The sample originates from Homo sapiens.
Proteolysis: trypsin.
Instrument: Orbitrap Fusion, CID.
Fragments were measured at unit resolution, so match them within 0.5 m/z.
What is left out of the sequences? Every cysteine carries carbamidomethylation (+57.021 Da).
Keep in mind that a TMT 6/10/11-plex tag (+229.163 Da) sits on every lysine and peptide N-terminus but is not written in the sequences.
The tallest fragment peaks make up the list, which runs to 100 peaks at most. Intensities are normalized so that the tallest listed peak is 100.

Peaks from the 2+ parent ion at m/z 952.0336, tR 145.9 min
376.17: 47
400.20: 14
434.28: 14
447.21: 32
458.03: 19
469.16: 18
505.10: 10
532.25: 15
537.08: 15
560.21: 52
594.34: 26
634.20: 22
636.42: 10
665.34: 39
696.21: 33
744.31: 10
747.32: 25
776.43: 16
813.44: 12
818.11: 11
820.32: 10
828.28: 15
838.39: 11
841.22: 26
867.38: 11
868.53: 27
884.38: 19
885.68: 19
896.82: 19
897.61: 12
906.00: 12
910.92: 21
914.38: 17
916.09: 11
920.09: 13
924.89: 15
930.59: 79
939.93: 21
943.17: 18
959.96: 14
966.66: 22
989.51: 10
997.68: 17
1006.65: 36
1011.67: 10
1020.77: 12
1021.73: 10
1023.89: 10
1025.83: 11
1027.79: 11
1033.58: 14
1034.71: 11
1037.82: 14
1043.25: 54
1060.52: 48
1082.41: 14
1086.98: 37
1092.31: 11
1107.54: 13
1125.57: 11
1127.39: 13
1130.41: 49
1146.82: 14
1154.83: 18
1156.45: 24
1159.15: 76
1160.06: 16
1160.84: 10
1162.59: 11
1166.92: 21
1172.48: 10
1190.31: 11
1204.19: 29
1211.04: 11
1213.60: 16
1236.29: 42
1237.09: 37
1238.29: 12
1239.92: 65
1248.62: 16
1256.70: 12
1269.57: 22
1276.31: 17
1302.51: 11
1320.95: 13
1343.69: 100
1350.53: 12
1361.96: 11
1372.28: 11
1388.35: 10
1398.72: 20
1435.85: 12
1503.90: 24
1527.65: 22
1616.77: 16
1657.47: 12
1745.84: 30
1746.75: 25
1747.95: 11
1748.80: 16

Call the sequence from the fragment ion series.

The precursor at m/z 952.0336 with charge 2+ has a neutral mass of 1902.053 Da.

y series, C-terminal residue first, counted from water plus a proton (19.018):
y1 376.17: +357.15 = K(+229.16)
y2 505.10: +128.93 = E
y3 634.20: +129.10 = E
y4 747.32: +113.12 = L/I
y6 989.51: +242.19 = maybe E + L/I, or N + Q; order not shown
y7 1060.52: +71.01 = A
y ion 1343.69: +283.17 = maybe P + W; order not shown
y ion 1616.77: +273.08 = maybe C(+57.02) + L/I, or S + W; order not shown
Step from the last y ion to MH+: 286.29 = G with the terminal +229.16

b series (read from the N-terminus; start 1.007, a proton):
b2 400.20: +399.19 = maybe A + V, or G + L/I, after taking off the terminal +229.16; order not shown
b3 560.21: +160.01 = C(+57.02)
b5 744.31: +184.10 = maybe A + L/I, or P + S; order not shown
b7 914.38: +170.07 = maybe A + V, or G + L/I; order not shown
b9 1156.45: +242.07 = maybe E + L/I, or N + Q; order not shown
b10 1269.57: +113.12 = L/I
b11 1398.72: +129.15 = E
b12 1527.65: +128.93 = E
Gap from the last b ion to MH+ - H2O: 357.40 = K(+229.16)

b 400.20 plus y 1616.77 differs from the neutral mass plus two protons by 112.90 = L/I
b 744.31 plus y 1060.52 differs from the neutral mass plus two protons by 99.24 = V

Partial sequence: GLC(184.10 Da)VA(242.07 Da)LEEK. L = Leu or Ile.

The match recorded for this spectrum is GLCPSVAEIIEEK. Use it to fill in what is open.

The gap of 184.10 is PS, calculated 184.085.
The gap of 242.07 is EI, calculated 242.127.
The whole peptide comes to 1902.054 Da, against 1902.053 measured.

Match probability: 0.99
Peak labels: 376.17 y1 | 400.20 b2 | 505.10 y2 | 532.25 a3 | 560.21 b3 | 634.20 y3 | 744.31 b5 | 747.32 y4 | 914.38 b7 | 943.17 precursor-H2O^2+ | 989.51 y6 | 1060.52 y7 | 1156.45 b9 | 1269.57 b10 | 1343.69 y10 | 1398.72 b11 | 1527.65 b12 | 1616.77 y12